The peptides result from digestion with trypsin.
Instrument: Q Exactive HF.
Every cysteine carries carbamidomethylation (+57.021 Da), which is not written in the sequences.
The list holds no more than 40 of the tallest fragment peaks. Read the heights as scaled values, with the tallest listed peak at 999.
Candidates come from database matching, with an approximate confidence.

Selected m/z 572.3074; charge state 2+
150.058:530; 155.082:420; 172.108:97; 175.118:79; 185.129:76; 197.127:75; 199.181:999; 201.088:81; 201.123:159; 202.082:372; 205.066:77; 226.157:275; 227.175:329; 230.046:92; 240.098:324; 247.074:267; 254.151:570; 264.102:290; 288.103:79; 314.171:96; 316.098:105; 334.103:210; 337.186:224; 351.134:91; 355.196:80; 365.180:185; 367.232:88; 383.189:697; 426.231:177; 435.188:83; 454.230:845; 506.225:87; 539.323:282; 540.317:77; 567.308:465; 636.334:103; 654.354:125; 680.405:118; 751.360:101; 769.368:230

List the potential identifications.
ILPGVEALSNM (99%)

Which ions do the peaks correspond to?
y1 (150.058), y2 (264.102), y3 (351.134), b2 (227.175), b7 (680.405), y2-NH3 (247.074), y3-NH3 (334.103), a2 (199.181), internal PGV (254.151), internal EAL (314.171), internal LPGV (367.232), internal PGVEA (454.230)

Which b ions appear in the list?
b2 and b7.

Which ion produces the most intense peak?
m/z 199.181 is a2: the first 2 residues (IL), charge 1+, minus CO.

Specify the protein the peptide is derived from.
Phosphoglycerate kinase 2 (PGK2, P07205), residues 407 to 417.

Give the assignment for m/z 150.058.
You are looking at y1 at m/z 150.058, which corresponds to the last residue (M), charge 1+.